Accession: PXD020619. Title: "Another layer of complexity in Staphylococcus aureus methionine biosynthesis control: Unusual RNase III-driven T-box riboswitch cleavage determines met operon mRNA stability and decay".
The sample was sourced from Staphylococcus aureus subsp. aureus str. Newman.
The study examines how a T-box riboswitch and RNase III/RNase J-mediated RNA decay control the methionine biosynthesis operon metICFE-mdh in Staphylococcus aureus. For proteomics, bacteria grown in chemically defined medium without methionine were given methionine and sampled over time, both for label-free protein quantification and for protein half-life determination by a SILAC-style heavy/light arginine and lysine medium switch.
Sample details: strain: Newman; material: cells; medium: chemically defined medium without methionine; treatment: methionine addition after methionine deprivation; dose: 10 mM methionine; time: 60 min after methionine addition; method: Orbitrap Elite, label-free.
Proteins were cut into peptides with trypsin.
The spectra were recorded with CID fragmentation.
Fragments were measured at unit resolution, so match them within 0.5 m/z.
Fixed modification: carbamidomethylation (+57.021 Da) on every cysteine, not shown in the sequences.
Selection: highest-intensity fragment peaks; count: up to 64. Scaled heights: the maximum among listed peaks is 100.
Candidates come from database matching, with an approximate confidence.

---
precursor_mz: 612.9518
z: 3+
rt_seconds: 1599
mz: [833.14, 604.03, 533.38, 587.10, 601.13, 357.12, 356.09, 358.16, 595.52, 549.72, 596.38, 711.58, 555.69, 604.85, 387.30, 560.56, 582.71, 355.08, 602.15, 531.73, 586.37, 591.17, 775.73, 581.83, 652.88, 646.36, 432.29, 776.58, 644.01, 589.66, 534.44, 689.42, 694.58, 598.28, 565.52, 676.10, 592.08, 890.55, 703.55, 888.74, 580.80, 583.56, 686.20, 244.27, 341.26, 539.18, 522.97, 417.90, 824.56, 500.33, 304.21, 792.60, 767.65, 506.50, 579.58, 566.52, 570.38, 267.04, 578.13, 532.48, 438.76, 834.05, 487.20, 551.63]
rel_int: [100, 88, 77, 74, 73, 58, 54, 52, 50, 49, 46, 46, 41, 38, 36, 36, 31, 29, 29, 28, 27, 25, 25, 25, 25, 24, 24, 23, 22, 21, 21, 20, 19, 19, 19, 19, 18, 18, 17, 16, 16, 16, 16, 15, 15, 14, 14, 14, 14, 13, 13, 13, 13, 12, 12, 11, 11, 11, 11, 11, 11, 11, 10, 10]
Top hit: ATNEAM(+15.99)NKADELTQER - firm, 99%
Chemical formula: C72H121N23O31S; Calculated monoisotopic mass: 1835.8320 Da; Bond coverage: 10 of 15; Protein match: Nucleoid-associated protein NWMN_0443 (NWMN_0443, A6QED3); Measured neutral mass: 1835.834 Da; Cleavage: one end was not made by the enzyme
What each peak is:
y(2)	304.21
y(3)	432.29
b(8)²⁺	438.76
b(5)	487.20
b(10)²⁺	531.73
y(4)	533.38
y(4)+i	534.44
y(14)³⁺	555.69
y(5)	646.36
b(12)²⁺	652.88
y(11)²⁺	676.10
b(13)²⁺	703.55
y(12)²⁺	711.58
y(14)²⁺	833.14
y(7)	890.55